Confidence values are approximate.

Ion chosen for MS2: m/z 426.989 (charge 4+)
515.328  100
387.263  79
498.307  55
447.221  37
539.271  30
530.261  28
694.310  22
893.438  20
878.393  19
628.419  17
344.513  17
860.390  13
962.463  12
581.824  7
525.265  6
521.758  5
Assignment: AKTSFKDDPSLQIVR
Certainty: uncertain, 60%
Runners-up: another sequence or form (uncertain, 40%)
Measured neutral mass: 1703.927 Da
Peaks accounted for:
b8^2+ 447.221
y4-NH3 498.307
y4 515.328
b10-H2O^2+ 530.261
b10^2+ 539.271
y5 628.419
b8 893.438

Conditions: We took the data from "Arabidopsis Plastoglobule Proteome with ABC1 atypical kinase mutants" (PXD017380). Source organism: Arabidopsis thaliana. Protein cleavage by trypsin. Run on Q Exactive.